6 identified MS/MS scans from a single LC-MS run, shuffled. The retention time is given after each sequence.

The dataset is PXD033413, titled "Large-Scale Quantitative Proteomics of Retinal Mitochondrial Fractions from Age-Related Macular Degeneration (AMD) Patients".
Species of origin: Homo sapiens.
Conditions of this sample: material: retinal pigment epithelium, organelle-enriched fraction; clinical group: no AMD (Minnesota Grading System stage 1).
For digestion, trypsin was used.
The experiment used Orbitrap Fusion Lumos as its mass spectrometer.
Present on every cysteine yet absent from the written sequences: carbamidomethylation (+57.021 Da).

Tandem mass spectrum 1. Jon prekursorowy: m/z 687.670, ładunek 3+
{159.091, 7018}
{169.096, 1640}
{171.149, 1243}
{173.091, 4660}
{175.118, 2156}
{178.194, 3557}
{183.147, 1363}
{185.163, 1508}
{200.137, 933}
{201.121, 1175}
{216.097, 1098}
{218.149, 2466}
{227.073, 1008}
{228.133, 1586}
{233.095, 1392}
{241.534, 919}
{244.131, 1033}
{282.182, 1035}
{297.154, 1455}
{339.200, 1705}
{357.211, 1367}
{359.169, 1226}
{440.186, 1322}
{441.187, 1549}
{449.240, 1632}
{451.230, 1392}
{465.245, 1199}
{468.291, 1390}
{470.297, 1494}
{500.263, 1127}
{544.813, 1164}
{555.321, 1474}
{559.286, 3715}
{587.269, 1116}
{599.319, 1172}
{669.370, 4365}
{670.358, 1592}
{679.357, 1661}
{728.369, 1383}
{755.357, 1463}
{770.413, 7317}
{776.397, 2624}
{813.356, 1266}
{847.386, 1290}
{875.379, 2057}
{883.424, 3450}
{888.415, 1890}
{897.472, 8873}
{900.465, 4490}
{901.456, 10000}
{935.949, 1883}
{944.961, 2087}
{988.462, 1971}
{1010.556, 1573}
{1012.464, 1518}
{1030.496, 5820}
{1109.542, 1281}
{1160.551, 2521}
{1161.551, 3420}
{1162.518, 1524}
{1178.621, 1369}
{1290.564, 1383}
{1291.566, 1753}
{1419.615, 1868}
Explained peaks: 218.149 = y2; 468.291 = y4; 555.321 = y5; 669.370 = y6; 770.413 = y7; 901.456 = y8; 451.230 = y8(2+); 1030.496 = y9; 1161.551 = y10; 1290.564 = y11; 1419.615 = y12; 888.415 = y15(2+); 944.961 = y16(2+); 173.091 = b2; 900.465 = b8; 1160.551 = b10; 1291.566 = b11; 200.137 = y2-H2O; 201.121 = y2-NH3; 935.949 = y16-H2O(2+); 883.424 = b8-NH3; 216.097 = internal TN; 233.095 = internal MT; 357.211 = internal LDK; 440.186 = internal TNSH; 470.297 = internal LDKI
First choice: TALDKIEEMEMTNSHLAK [99%]
Eluted at 68.7 min

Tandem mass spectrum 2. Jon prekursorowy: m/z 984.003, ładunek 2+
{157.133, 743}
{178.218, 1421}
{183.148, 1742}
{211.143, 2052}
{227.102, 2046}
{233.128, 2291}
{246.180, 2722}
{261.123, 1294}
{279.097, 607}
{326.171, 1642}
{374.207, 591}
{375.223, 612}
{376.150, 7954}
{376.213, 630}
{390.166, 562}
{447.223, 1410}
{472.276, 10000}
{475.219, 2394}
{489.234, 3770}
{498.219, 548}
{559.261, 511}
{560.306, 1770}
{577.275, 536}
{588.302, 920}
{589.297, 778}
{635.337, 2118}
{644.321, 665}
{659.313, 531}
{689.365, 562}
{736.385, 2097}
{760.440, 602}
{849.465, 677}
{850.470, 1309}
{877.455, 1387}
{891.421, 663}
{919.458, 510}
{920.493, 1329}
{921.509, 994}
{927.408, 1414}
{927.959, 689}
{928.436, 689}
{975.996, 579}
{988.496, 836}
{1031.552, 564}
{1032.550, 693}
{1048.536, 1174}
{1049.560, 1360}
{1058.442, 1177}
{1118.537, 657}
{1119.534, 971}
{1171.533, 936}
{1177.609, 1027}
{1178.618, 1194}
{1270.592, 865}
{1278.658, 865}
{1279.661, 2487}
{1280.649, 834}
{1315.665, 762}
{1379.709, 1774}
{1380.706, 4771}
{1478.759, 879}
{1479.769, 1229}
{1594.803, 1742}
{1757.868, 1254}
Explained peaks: 246.180 = y2; 375.223 = y3; 472.276 = y4; 635.337 = y5; 736.385 = y6; 849.465 = y7; 1177.609 = y10; 1278.658 = y11; 1379.709 = y12; 1478.759 = y13; 211.143 = b2; 374.207 = b3; 489.234 = b4; 588.302 = b5; 1118.537 = b10; 1031.552 = y9-NH3; 183.148 = a2; 560.306 = a5; 326.171 = internal PEV; 376.150 = internal PYD; 390.166 = internal YPE; 475.219 = internal PYDV; 1032.550 = y9-NH3+i; 1178.618 = y10+i; 1479.769 = y13+i
First choice: LPYDVTTEQALTYPEVK [99%]
Likely interfering peptide: AIQDGTIVLMGTYDDGATK, 2+, precursor 984.98. Ions: 927.408 = y9; 1058.442 = y10; 1171.533 = y11; 1270.592 = y12
Eluted at 92.7 min

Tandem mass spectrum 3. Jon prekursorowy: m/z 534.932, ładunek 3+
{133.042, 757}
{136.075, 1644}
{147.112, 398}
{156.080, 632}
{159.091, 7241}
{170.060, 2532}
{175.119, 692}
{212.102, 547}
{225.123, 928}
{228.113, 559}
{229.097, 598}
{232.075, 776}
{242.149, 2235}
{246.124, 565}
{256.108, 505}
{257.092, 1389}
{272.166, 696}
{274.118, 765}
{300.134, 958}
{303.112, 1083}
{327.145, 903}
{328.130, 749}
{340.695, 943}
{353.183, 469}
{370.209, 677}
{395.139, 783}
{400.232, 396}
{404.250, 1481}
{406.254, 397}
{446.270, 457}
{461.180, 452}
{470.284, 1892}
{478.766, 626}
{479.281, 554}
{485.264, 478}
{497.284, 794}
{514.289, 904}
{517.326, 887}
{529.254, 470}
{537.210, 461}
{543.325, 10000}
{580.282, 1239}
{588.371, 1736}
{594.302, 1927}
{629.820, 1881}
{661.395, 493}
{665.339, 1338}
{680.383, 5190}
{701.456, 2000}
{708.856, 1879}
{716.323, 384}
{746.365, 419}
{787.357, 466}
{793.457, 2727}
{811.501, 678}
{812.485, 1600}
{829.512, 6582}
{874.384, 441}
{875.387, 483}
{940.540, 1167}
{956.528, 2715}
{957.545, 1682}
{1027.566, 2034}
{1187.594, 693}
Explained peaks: 175.119 = y1; 446.270 = y4; 543.325 = y5; 272.166 = y5(2+); 680.383 = y6; 340.695 = y6(2+); 956.528 = y8; 478.766 = y8(2+); 1027.566 = y9; 514.289 = y9(2+); 1187.594 = y10; 594.302 = y10(2+); 629.820 = y11(2+); 665.339 = y12(2+); 708.856 = y13(2+); 274.118 = b2; 256.108 = b2-H2O; 327.145 = b3-H2O; 246.124 = a2; 529.254 = precursor-NH3(3+); 232.075 = internal AC; 303.112 = internal AAC; 395.139 = internal CAY; 133.042 = imm(C(cam)); 136.075 = imm(Y); 159.091 = imm(W)
First choice: WSAACAYLHPALSR [99%]
Likely interfering peptide: IQQLAISGLK, 2+, precursor 535.83. Ions: 147.112 = y1; 242.149 = b2; 370.209 = b3; 404.250 = y4; 588.371 = y6; 701.456 = y7; 829.512 = y8
Eluted at 62.9 min

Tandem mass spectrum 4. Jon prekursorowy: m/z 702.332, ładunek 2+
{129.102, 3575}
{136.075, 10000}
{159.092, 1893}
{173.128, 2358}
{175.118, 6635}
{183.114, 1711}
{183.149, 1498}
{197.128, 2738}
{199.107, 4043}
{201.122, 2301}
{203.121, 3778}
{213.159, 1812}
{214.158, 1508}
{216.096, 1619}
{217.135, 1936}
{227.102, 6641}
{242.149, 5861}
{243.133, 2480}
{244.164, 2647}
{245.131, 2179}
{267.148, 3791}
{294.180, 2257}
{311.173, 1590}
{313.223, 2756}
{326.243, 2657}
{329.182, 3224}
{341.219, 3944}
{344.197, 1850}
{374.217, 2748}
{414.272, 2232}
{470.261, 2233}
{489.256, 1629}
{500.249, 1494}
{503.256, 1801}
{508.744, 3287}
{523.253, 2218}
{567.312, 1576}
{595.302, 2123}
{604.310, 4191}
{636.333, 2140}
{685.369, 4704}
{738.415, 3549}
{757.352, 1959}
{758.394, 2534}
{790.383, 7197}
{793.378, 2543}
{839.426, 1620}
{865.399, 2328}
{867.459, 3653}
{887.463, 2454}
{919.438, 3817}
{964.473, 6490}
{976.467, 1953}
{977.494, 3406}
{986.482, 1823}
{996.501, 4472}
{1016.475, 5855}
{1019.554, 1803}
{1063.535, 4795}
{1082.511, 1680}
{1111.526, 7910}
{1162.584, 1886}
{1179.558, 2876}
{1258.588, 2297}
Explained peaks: 175.118 = y1; 374.217 = y3; 503.256 = y4; 604.310 = y5; 790.383 = y6; 919.438 = y7; 1016.475 = y8; 508.744 = y8(2+); 1179.558 = y9; 197.128 = a2; 136.075 = imm(Y); 159.092 = imm(W)
First choice: (-17.03)-QLYPEWTEAQR [99%]
Eluted at 99.5 min

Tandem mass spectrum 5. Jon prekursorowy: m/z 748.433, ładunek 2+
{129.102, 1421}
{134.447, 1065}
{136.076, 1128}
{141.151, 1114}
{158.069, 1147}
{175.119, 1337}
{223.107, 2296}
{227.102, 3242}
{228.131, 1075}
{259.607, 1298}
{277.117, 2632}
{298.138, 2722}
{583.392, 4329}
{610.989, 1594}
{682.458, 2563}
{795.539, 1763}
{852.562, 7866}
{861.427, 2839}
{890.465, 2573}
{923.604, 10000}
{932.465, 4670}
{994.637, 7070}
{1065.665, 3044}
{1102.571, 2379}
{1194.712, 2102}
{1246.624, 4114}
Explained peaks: 175.119 = y1; 583.392 = y5; 682.458 = y6; 795.539 = y7; 852.562 = y8; 923.604 = y9; 994.637 = y10; 1065.665 = y11; 1194.712 = y12; 227.102 = internal PE; 298.138 = internal PEA
First choice: FGPEAAAGLVPLVVR [99%]
Eluted at 126.8 min

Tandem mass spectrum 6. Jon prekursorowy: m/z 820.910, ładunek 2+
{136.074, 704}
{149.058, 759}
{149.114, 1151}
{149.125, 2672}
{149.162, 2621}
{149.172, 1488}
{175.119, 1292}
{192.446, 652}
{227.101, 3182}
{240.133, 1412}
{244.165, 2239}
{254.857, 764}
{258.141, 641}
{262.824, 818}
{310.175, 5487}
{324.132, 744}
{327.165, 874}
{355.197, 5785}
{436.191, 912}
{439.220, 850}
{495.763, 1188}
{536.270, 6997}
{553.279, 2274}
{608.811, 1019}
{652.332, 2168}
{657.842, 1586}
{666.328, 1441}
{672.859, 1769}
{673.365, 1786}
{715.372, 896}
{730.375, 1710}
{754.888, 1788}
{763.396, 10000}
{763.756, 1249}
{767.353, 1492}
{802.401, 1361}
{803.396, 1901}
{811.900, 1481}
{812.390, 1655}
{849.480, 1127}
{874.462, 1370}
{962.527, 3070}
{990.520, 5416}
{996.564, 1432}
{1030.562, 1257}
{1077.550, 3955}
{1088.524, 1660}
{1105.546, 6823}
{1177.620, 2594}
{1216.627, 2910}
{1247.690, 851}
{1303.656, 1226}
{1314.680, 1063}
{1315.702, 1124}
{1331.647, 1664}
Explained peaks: 310.175 = y2; 439.220 = y3; 536.270 = y4; 874.462 = y8; 1030.562 = y9; 1177.620 = y10; 1314.680 = y11; 657.842 = y11(2+); 763.396 = y13(2+); 767.353 = b6; 1105.546 = b10; 553.279 = b10(2+); 1331.647 = b12; 666.328 = b12(2+); 730.375 = b13(2+); 754.888 = y13-NH3(2+); 1088.524 = b10-NH3; 1077.550 = a10; 1303.656 = a12; 811.900 = precursor-H2O(2+); 812.390 = precursor-NH3(2+); 227.101 = internal PE; 355.197 = internal PEK; 652.332 = internal PNHFR; 136.074 = imm(Y)
First choice: DPNHFRPAGLPEKY [99%]
Eluted at 42.4 min